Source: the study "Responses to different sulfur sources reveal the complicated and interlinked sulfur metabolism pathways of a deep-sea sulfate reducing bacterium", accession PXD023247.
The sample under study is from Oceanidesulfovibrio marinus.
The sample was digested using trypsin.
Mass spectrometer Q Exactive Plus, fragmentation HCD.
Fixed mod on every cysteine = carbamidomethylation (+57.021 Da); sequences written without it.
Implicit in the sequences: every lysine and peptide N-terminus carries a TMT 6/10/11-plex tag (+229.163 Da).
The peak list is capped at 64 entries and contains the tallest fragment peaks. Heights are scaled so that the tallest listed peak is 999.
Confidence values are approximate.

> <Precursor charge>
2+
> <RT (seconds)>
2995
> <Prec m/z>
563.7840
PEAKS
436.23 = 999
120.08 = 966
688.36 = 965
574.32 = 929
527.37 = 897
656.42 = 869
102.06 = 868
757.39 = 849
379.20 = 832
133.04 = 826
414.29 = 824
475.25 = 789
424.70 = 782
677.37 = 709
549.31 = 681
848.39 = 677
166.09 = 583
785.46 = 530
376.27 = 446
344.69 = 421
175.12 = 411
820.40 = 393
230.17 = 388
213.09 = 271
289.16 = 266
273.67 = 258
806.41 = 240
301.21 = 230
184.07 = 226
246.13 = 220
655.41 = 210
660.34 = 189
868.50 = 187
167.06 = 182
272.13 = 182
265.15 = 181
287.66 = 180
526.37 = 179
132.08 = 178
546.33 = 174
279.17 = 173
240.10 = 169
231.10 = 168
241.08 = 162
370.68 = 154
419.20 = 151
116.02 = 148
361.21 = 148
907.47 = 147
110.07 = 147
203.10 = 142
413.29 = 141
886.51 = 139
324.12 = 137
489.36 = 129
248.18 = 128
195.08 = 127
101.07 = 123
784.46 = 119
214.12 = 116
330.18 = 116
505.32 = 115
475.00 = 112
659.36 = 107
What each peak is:
120.08	imm F
133.04	imm C(cam)
166.09	y1
230.17	whole tag
279.17	y2
361.21	b1
475.25	b2
546.33	a3
574.32	b3
688.36	b4
820.40	a5
848.39	b5
Putative peptide: MNVNCLF, 0.99
Mods: only the fixed ones | Precursor mass error: +1.8 ppm | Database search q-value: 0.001 | Termini: one end was not made by the enzyme | Order not shown by the fragments: none